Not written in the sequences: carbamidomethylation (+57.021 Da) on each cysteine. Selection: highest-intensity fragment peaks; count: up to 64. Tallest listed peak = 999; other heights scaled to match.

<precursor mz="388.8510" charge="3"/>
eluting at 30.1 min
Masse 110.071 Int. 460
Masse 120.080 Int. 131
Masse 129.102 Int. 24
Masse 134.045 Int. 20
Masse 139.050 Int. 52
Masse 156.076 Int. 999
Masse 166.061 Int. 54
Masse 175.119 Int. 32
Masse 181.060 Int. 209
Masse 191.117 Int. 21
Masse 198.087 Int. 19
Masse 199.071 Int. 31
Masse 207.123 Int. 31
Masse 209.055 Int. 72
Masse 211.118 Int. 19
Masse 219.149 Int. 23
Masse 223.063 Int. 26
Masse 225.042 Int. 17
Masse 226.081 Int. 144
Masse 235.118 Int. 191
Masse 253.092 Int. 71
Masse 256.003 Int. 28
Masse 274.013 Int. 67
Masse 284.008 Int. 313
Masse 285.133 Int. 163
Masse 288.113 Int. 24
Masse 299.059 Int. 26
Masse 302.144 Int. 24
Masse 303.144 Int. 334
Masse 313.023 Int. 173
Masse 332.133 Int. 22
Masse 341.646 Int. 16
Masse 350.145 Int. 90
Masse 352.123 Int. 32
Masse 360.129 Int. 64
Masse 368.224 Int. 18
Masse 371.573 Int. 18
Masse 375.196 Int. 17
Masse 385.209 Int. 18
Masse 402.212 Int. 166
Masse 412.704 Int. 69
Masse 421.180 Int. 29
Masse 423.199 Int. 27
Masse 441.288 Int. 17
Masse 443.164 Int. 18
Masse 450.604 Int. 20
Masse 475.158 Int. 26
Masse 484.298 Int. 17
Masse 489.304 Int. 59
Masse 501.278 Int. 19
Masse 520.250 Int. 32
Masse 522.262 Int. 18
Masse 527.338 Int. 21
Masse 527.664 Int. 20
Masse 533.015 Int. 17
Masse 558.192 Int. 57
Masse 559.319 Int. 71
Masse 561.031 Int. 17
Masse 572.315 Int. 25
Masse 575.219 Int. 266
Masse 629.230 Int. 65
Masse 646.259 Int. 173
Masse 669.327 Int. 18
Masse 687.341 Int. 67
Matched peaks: y1 +H 156.076 | y2 +F 303.144 | y3 +V 402.212 | y4 +V 501.278 | y5 +A 572.315 | y6 +D 687.341 | y7++ +H 412.704 | y2-H2O 285.133 | y6-H2O 669.327 | b2-H2O 226.081 | b5-H2O 575.219 | b5-H2O++ 288.113 | b6-H2O 646.259 | int. PH-CO 207.123 | int. PH 235.118 | int. HD 253.092 | int. PHD 350.145 | int. DAVV 385.209 | int. PHDA 421.180 | int. HDAV 423.199 | int. PHDAV 520.250 | H immonium 110.071 | F immonium 120.080
Rank 1: ENPHDAVVFH
Posterior probability: 99%
Formula: C52H73N15O16
Calculated mass: 1163.5360 Da
Precursor error: -4.1 ppm
Intensity explained: 65%
Backbone bonds with an ion: 7 of 9
Protein match: Porphobilinogen deaminase (HMBS, P08397)
Residues: 117-126
Precursor neutral mass: 1163.531 Da
Residues whose order the peaks leave open: E1-P3

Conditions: The origin of the sample is Homo sapiens. Fragmentation by HCD.